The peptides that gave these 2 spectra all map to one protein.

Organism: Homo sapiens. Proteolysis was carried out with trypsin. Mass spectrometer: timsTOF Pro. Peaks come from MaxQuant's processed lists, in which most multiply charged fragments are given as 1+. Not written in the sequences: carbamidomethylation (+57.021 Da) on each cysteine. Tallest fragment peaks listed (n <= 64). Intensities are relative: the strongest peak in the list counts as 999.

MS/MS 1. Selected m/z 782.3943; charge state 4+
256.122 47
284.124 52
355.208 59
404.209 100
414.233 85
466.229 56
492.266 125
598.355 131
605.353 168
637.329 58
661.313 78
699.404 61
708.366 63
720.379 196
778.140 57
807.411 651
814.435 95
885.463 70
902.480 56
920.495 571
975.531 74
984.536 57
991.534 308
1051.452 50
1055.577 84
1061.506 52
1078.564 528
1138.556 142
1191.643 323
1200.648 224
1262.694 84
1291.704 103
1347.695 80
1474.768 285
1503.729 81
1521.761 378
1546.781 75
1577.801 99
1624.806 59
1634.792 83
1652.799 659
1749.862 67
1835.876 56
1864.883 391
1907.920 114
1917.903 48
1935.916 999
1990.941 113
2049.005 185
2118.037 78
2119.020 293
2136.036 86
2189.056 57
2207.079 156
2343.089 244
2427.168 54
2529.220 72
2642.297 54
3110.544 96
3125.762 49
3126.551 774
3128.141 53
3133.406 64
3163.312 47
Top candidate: KVADALTN[Deamidated]AVAHVDDMPN[Deamidated]ALSALSDLHAHK (confidence 99%)
Peak annotations:
y3 355.208
y4 492.266
y5 605.353
y6 720.379
y7 807.411
y7^2 404.209
y8 920.495
y9 991.534
y10 1078.564
y11 1191.643
y12 1262.694
y14 1474.768
y17 1835.876
y24 2529.220
y25 2642.297
b4 414.233
b6 598.355
b7 699.404
b8 814.435
b9 885.463
b10 984.536
b11 1055.577
b13 1291.704
b15 1521.761
b16 1652.799
b17 1749.862
b18 1864.883
b19 1935.916
b20 2049.005
b21 2136.036
b22 2207.079
y8-H2O 902.480
b15-H2O 1503.729
b16-H2O 1634.792
b19-H2O 1917.903
b21-H2O 2118.037
b21-NH3 2119.020
b22-H2O 2189.056
a16 1624.806
a19 1907.920
parent-NH3^4 778.140
parent 3126.551
int(PN[Deamidated]A) 284.124

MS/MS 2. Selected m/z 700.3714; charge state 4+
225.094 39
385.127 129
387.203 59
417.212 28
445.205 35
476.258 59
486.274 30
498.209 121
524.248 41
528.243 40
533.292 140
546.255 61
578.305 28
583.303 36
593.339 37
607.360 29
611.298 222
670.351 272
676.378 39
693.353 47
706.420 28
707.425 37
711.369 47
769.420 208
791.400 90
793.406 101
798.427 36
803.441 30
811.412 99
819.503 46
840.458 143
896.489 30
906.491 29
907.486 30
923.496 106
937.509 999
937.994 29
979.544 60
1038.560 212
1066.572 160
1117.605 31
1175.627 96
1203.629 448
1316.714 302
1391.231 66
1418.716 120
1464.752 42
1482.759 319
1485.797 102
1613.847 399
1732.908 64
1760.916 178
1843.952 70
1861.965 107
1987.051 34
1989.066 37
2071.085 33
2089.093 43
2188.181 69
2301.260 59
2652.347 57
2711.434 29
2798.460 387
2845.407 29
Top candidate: SHCLLVTLAAHLPAEFTPAVHASLDK (confidence 99%)
Peak annotations:
y5 533.292
y6 670.351
y7 769.420
y8 840.458
y9 937.509
y10 1038.560
y13^2 693.353
y14 1482.759
y15^2 798.427
y16 1732.908
y16^3 578.305
y18^2 937.994
y20 2089.093
y21 2188.181
y22 2301.260
y25 2711.434
b3 385.127
b4 498.209
b5 611.298
b7 811.412
b10 1066.572
b11 1203.629
b12 1316.714
b15 1613.847
b16 1760.916
b17 1861.965
b25 2652.347
y14-H2O 1464.752
y20-H2O 2071.085
b7-H2O 793.406
b8-H2O 906.491
b17-H2O 1843.952
a5 583.303
parent 2798.460
int(CLL) 387.203
int(FTPA) 417.212
int(PAEF) 445.205
int(CLLV) 486.274
int(PAEFT) 546.255

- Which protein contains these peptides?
  Hemoglobin subunit alpha (HBA1, P69905).

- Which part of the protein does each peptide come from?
  KVADALTNAVAHVDDMPNALSALSDLHAHK (62-91), SHCLLVTLAAHLPAEFTPAVHASLDK (103-128).

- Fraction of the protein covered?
  Sequence coverage: 56/142 residues, 39%.